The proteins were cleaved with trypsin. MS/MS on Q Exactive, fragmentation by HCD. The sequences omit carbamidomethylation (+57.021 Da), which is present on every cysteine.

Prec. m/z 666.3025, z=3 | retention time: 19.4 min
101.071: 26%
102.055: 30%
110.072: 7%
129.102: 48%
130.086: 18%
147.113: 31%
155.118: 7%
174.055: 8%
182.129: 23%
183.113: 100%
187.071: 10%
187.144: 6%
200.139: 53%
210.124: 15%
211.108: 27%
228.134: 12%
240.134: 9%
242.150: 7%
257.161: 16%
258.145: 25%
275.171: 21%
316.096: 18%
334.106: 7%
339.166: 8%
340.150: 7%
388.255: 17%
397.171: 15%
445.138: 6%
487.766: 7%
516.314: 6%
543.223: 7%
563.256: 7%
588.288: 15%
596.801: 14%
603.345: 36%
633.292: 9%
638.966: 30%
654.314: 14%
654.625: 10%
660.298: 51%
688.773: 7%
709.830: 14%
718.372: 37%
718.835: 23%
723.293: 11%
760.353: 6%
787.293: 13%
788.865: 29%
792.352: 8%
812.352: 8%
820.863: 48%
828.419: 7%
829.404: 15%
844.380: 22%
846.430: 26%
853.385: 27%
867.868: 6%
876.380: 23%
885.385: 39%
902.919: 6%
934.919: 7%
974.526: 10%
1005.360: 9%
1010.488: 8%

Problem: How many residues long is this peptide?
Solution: A total of 16 residues.

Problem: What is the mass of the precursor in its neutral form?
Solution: Take the m/z, subtract 1.00728, multiply what remains by 3, and you get 1995.886 Da.

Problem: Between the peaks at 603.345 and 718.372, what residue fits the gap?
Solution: Observed 115.027, residue mass 115.027, matched to aspartate (D).

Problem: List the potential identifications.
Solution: QVEGM[Oxidation]EDW[Dioxidation]KQDSQLQK
Probability: 0.90

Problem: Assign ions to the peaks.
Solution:
101.071,a1
102.055,immonium E
129.102,y1-H2O
130.086,y1-NH3
147.113,y1
187.071,internal-EG
200.139,a2
210.124,b2-H2O
211.108,b2-NH3
228.134,b2
242.150,internal-QL
257.161,y2-H2O
258.145,y2-NH3
275.171,y2
334.106,internal-DW[Dioxidation]
339.166,b3-H2O
340.150,b3-NH3
388.255,y3
397.171,b4-NH3
487.766,y8^2+
516.314,y4
543.223,b5-H2O
588.288,y9-NH3^2+
596.801,y9^2+
603.345,y5
654.314,y10^2+
660.298,parent-H2O^3+
688.773,b11-H2O^2+
709.830,y11-H2O^2+
718.372,y6
718.835,y11^2+
760.353,y12-CH4SO^2+
787.293,b7-H2O
788.865,y13-CH4SO^2+
792.352,y12^2+
812.352,y13-NH3^2+
820.863,y13^2+
828.419,y7-H2O
829.404,y7-NH3
846.430,y7
853.385,y14-CH4SO^2+
876.380,y14-H2O^2+
885.385,y14^2+
902.919,y15-CH4SO^2+
934.919,y15^2+
974.526,y8
1005.360,b8-H2O

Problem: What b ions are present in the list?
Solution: b2.

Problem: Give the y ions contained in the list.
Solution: y1, y2, y3, y4, y5, y6, y7, y8, y9, y10, y11, y12, y13, y14 and y15.